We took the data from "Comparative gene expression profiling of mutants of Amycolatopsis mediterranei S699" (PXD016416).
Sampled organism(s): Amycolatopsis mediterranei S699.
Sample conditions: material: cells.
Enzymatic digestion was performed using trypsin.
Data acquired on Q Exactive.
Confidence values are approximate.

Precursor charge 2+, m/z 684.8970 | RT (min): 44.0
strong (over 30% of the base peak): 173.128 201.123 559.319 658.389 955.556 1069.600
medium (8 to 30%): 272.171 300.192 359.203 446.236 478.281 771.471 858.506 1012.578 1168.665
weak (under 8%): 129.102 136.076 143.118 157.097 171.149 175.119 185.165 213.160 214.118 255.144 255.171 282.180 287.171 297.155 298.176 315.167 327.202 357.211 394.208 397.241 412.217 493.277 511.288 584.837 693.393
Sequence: SLVGGPSLVLSSPR (0.99)
Modifications: none
Molecular formula: C60H105N17O19
Calculated mass: 1367.7773 Da
Precursor error: +1.6 ppm
Cleavages seen: 12 of 13
Source protein: Phosphoglycerate mutase (RAM_40945, A0A9R0P5P9)
Location: 46-59
Taxon: Amycolatopsis mediterranei
Labelled peaks: 129.102 -> internal VG-CO, 157.097 -> internal VG, 173.128 -> a2+, 175.119 -> y1+, 185.165 -> internal LV-CO, 201.123 -> b2+, 213.160 -> internal LV, 214.118 -> internal VGG, 255.144 -> y2-NH3+, 272.171 -> y2+, 282.180 -> b3-H2O+, 298.176 -> internal PSL, 300.192 -> b3+, 327.202 -> internal LVGG, 357.211 -> b4+, 359.203 -> y3+, 446.236 -> y4+, 478.281 -> y9++, 493.277 -> b6-H2O+, 511.288 -> b6+, 559.319 -> y5+, 584.837 -> y12++, 658.389 -> y6+, 693.393 -> b8-H2O+, 771.471 -> y7+, 858.506 -> y8+, 955.556 -> y9+, 1012.578 -> y10+, 1069.600 -> y11+, 1168.665 -> y12+